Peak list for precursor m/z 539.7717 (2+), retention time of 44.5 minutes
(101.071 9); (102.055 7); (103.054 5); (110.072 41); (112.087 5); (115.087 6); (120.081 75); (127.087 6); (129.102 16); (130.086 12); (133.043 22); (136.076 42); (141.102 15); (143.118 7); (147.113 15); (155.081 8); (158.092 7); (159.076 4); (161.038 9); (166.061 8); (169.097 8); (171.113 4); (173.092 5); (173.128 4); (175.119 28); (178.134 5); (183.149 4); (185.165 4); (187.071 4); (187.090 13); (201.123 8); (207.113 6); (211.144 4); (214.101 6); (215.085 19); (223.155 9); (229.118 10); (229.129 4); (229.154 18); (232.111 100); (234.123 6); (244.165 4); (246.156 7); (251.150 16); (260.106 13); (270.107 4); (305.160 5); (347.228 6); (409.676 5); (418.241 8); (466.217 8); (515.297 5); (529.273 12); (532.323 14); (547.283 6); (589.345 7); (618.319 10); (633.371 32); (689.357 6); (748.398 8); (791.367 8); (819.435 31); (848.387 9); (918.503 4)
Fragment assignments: 232.111 a(2), 120.081 Imm-F, 633.371 y(5), 819.435 y(7), 175.119 y(1), 133.043 a(1), 532.323 y(4), 260.106 b(2), 748.398 y(6), 418.241 y(3)-NH3, 143.118 VA-CO internal, 158.092 y(1)-NH3, 515.297 y(4)-NH3, 305.160 y(2)-NH3, 112.087 Imm-R-NH3, 187.071 AD internal, 918.503 y(8), 211.144 PL internal, 183.149 PL-CO internal, 159.076 AD-CO internal, 171.113 VA internal
First choice: C[Carbamidomethyl]VADTPLFR
P(correct): 0.99
Elemental formula: C47H75N13O14S; Mass error: +1.0 ppm; Precursor neutral mass: 1077.529 Da; Specificity: one end was not made by the enzyme; Order not fixed by the main ion series: P6-F8

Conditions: Sample: Synechococcus elongatus PCC 7942 = FACHB-805. The study examines how thylakoid membranes and photosynthetic complexes are formed in the cyanobacterium Synechococcus elongatus PCC 7942. Thylakoid biogenesis was modulated by light: cultures were grown 14 days under growth light or high light, then the high-light culture was moved to low light for 5 days. Thylakoid membrane proteomes were compared across these stages by label-free quantification. The sample: strain: PCC 7942; material: isolated thylakoid membranes; genotype: wild type; medium: BG11; treatment: growth light (40 µmol photons m-2 s-1); time: 14 days. Proteolytic enzyme: trypsin. Instrument used: Q Exactive.